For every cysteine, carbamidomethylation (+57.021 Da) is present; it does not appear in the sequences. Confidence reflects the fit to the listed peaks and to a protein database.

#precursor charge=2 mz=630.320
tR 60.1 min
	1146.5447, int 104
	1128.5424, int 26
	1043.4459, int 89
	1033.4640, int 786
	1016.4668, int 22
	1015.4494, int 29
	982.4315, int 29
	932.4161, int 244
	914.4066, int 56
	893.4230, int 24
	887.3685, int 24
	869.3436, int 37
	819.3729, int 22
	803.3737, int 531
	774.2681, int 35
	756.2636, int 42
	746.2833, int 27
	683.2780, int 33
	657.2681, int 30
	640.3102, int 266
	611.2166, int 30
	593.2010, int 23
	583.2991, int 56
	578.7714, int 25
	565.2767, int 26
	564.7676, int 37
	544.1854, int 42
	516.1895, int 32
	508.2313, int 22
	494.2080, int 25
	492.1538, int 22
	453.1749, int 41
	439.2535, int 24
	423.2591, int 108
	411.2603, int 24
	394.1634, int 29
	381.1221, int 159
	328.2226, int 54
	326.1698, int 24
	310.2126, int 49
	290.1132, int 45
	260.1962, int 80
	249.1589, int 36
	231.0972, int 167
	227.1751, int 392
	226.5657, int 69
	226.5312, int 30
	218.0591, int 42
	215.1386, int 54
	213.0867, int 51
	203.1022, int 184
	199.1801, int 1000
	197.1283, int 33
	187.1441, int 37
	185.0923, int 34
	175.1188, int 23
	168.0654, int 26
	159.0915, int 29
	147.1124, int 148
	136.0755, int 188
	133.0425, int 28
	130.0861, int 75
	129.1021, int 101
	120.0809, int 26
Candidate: LLTEYGCYIK [99%]
Matched intensity: 84%
Cleavages seen: 8 of 9
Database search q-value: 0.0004
Protein match: Iron-only hydrogenase system regulator (Ferpe_0286, H9UA84)
Residues: 28-37
Observed mass: 1258.625 Da
Order not shown by the fragments: G6-C7
Fragment annotation:
	1146.5447, int 104 y9
	1128.5424, int 26 y9-H2O
	1043.4459, int 89 unknown
	1033.4640, int 786 y8
	1016.4668, int 22 unknown
	1015.4494, int 29 y8-H2O
	982.4315, int 29 b8-H2O
	932.4161, int 244 y7
	914.4066, int 56 y7-H2O
	893.4230, int 24 unknown
	887.3685, int 24 unknown
	869.3436, int 37 unknown
	819.3729, int 22 b7-H2O
	803.3737, int 531 y6
	774.2681, int 35 unknown
	756.2636, int 42 unknown
	746.2833, int 27 unknown
	683.2780, int 33 unknown
	657.2681, int 30 unknown
	640.3102, int 266 y5
	611.2166, int 30 unknown
	593.2010, int 23 unknown
	583.2991, int 56 unknown
	578.7714, int 25 unknown
	565.2767, int 26 y4-H2O
	564.7676, int 37 y9-H2O 2+
	544.1854, int 42 internal YGCY
	516.1895, int 32 unknown
	508.2313, int 22 y8-H2O 2+
	494.2080, int 25 internal GCYI
	492.1538, int 22 unknown
	453.1749, int 41 unknown
	439.2535, int 24 b4-H2O
	423.2591, int 108 y3
	411.2603, int 24 unknown
	394.1634, int 29 unknown
	381.1221, int 159 internal YGC
	328.2226, int 54 b3
	326.1698, int 24 unknown
	310.2126, int 49 b3-H2O
	290.1132, int 45 unknown
	260.1962, int 80 y2
	249.1589, int 36 unknown
	231.0972, int 167 internal TE
	227.1751, int 392 b2
	226.5657, int 69 unknown
	226.5312, int 30 unknown
	218.0591, int 42 internal GC
	215.1386, int 54 internal LT
	213.0867, int 51 internal TE-H2O
	203.1022, int 184 internal TE-CO
	199.1801, int 1000 a2
	197.1283, int 33 internal LT-H2O
	187.1441, int 37 internal LT-CO
	185.0923, int 34 unknown
	175.1188, int 23 unknown
	168.0654, int 26 unknown
	159.0915, int 29 unknown
	147.1124, int 148 y1
	136.0755, int 188 immonium Y
	133.0425, int 28 immonium C(cam)
	130.0861, int 75 y1-NH3
	129.1021, int 101 y1-H2O
	120.0809, int 26 unknown

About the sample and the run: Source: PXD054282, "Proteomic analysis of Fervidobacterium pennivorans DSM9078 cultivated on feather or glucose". The sample was taken from Fervidobacterium pennivorans DSM 9078. Experimental condition: strain: DSM 9078; genome: CP003260. Enzymatic digestion was performed using trypsin. Acquisition instrument: Orbitrap Exploris 480.